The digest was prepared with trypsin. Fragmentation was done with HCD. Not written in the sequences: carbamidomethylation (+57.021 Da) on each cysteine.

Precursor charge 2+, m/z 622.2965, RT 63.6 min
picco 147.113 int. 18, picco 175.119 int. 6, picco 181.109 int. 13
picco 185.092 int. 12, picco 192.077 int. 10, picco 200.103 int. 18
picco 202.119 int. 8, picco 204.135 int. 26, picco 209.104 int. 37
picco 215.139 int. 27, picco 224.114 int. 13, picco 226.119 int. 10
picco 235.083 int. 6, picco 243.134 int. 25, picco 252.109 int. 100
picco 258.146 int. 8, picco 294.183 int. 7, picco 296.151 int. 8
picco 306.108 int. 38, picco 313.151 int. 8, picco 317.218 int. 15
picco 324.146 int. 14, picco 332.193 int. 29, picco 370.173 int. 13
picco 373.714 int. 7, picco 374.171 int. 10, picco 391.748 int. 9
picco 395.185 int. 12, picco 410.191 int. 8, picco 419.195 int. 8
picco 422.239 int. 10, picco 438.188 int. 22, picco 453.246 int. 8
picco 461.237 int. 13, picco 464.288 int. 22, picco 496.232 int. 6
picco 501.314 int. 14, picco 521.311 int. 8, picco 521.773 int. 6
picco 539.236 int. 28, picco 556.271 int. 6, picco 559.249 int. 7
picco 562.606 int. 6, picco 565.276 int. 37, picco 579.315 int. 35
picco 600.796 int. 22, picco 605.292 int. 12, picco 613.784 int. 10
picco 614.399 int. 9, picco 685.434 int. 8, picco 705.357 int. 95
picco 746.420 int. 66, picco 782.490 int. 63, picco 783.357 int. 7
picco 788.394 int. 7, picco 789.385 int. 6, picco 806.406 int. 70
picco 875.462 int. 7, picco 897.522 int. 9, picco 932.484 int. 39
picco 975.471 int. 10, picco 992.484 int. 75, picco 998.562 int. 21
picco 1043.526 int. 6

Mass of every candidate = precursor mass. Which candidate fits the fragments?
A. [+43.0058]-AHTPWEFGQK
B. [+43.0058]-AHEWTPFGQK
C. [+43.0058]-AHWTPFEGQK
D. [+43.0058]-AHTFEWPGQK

C, peptide [+43.0058]-AHWTPFEGQK. b and y ions matched: 5 for A, 5 for B, 11 for C and 5 for D.

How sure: very strong
Fragment matches: 147.11 y(1), 332.19 y(3), 461.24 y(4), 705.36 y(6), 806.41 y(7), 992.48 y(8), 565.28 y(9)^2, 252.11 b(2), 438.19 b(3), 539.24 b(4), 783.36 b(6), 258.15 y(2)-NH3, 788.39 y(7)-H2O, 789.39 y(7)-NH3, 556.27 y(9)-H2O^2, 224.11 a(2), 410.19 a(3), 613.78 p-NH3^2, 296.15 int. HW-CO, 324.15 int. HW, 374.17 int. PFE, 559.25 int. PFEGQ